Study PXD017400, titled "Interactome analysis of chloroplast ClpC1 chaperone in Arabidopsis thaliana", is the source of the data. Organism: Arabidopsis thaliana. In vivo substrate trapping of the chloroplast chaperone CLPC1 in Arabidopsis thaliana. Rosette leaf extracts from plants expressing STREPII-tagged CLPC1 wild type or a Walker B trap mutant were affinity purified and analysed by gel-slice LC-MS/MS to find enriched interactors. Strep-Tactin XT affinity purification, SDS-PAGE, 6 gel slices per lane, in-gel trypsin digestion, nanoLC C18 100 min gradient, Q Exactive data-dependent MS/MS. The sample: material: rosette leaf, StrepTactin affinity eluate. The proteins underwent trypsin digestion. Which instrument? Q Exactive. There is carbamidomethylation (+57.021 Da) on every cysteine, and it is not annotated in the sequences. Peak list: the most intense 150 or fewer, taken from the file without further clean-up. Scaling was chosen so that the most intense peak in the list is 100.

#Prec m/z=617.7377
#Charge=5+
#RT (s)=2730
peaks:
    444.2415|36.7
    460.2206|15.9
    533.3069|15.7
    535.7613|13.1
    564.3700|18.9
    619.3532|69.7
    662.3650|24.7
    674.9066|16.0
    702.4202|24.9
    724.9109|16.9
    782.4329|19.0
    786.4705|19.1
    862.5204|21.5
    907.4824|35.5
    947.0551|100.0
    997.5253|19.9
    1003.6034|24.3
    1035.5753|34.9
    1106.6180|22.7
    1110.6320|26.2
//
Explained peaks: b4 (533.3069), y7 (907.4824), b8 (997.5253), y8 (1035.5753), y9 (1106.6180), b9 (1110.6320)
What it could be: {"KKFETLSYLPDLSDVELAKEVDYLLR": "60%", "something else": "40%"}
Neutral mass: 3083.652 Da